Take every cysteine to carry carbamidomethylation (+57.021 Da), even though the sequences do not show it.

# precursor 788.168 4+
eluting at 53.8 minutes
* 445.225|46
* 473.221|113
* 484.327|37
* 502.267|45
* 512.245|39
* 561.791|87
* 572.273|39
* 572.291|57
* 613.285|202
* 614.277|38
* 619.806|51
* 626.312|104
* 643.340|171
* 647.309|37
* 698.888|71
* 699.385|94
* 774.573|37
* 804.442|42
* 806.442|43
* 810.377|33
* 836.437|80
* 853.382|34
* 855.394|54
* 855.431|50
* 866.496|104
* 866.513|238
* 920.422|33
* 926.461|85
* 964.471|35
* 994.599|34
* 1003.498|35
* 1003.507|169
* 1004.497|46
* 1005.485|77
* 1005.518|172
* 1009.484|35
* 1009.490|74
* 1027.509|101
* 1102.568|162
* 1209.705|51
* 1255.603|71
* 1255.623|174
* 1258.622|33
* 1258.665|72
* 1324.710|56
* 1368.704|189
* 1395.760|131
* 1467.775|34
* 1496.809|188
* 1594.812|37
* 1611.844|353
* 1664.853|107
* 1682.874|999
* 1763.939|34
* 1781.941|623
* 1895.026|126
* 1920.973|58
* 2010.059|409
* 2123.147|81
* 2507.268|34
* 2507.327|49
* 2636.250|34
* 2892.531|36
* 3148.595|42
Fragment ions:
y4	484.327
y8	866.513
y9 +K	994.599
y11 +NT	1209.705
y12 +D	1324.710
y13 +A	1395.760
y14 +T	1496.809
y15 +N(+0.98)	1611.844
y16 +A	1682.874
y17 +V	1781.941
y18 +I	1895.026
y19 +D	2010.059
y19++	1005.518
y20 +L	2123.147
y24	2507.327
y24+++	836.437
b7	643.340
b9 +PD	855.431
b10 +A	926.461
b11 +T	1027.509
b13 +LD	1255.623
b14 +I	1368.704
b15 +V	1467.775
y15-NH3	1594.812
y16-H2O	1664.853
y17-H2O	1763.939
b7-NH3	626.312
b11-H2O	1009.490
internal-PDATLD	613.285
Plausible peptides:
1. VGINTSAPDATLDIVAN(+0.98)TADNTKPDGLLVPR 98%
Monoisotopic mass: 3148.6252 Da; Intensity explained: 71%; Bond coverage: 16 of 30; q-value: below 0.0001; Order not shown by the fragments: V1-A7, P8-D9, N21-T22, P24-L27, L28-R31

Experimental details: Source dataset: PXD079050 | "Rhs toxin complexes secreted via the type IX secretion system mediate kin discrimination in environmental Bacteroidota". The sample was taken from Chryseobacterium nematophagum. Sample conditions: material: culture supernatant (secreted proteins); genotype: wild type; time: overnight culture; extract: TCA precipitation. The digestion used trypsin. Acquisition instrument: timsTOF HT.